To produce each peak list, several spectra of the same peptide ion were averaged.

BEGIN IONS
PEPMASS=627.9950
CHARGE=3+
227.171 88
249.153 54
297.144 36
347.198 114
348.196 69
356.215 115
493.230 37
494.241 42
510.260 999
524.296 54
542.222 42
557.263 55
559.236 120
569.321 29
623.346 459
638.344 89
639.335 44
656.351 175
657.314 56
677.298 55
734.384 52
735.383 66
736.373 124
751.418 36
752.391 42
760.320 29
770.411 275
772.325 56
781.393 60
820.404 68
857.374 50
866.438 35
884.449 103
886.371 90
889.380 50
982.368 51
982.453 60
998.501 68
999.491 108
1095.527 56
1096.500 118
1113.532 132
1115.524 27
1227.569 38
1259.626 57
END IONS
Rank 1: LIEVNSLNDNFIYATR
Conf.: 99%
Mods: none
Formula: C84H132N22O27
Theoretical neutral mass: 1880.9632 Da
Backbone bonds with an ion: 11 of 15
Residues whose order the peaks leave open: V4-N5, A14-R16
Interpreted peaks: y4 (510.260), y5 (623.346), y6 (770.411), b6 (656.351), y9 (1113.532), y9-NH3 (1096.500), b3 (356.215), y3 (347.198), y8 (999.491), y7 (884.449), b6-H2O (638.344), b2 (227.171), b9 (998.501), y8-NH3 (982.453), b11 (1259.626), y11^2+ (657.314), b10-NH3 (1095.527), y9^2+ (557.263), b6-NH3 (639.335), b7-NH3 (752.391), y4-NH3 (493.230), b7-H2O (751.418), b8-NH3 (866.438), b5 (569.321)

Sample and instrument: Sample origin: Zea mays. Spectra were acquired by CID fragmentation.